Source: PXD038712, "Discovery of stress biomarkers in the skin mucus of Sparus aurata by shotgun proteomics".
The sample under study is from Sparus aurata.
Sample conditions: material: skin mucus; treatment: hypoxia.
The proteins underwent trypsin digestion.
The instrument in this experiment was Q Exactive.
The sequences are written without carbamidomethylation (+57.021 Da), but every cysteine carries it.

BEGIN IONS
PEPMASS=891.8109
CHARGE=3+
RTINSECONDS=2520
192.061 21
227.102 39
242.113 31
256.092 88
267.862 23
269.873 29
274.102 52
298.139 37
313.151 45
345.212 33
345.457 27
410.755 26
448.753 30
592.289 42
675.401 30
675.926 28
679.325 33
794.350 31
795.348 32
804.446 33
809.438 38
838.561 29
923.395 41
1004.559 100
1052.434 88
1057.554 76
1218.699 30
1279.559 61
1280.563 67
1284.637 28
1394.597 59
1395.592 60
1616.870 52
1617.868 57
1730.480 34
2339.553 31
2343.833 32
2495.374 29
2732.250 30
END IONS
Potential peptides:
1) GTTAKPVETTAPEATTLTVETTKPTK (60%)
Interpreted peaks:
* 242.113 = b3-H2O
* 298.139 = internal APE
* 313.151 = b4-H2O
* 345.212 = y3
* 675.401 = y6
* 804.446 = y7
* 1004.559 = y9
* 1057.554 = b11
* 1218.699 = y11
* 1616.870 = y15
* 1617.868 = y15 isotope
Apparently also in the isolation window: GTDLDGGIEEDSGEGTTK [z=2] - b3 274.102, y6 592.289, y7 679.325, y8 794.350, y9 923.395, y10 1052.434, y13 1279.559, y14 1394.597